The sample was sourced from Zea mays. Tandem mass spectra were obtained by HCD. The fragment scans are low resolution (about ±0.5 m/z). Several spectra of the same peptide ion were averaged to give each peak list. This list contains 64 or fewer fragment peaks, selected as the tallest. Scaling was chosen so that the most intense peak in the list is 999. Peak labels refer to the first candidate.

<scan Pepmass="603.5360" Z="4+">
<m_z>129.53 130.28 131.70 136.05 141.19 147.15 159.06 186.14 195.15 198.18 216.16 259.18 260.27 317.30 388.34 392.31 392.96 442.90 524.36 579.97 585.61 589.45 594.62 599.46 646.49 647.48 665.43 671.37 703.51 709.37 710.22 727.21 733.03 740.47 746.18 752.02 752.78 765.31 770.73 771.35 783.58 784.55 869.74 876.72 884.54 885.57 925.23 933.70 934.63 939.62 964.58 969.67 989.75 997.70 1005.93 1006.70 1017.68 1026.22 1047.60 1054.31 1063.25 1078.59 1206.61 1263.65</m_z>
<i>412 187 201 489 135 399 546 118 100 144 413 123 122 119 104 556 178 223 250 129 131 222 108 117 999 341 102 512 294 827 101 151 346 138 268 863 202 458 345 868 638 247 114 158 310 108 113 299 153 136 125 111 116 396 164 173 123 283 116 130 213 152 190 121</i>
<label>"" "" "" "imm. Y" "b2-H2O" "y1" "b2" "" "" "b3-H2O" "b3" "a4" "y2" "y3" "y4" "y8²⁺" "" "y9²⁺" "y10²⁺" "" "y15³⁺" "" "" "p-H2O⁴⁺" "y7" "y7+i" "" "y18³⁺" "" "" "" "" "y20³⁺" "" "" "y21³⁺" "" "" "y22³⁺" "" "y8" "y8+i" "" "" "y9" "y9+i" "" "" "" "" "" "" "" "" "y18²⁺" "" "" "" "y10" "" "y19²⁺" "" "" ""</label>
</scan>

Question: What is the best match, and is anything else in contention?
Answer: TGGANGSIRYEEEYTHGSNAGLK
Reliability: 99%
Lower-ranked matches: none in contention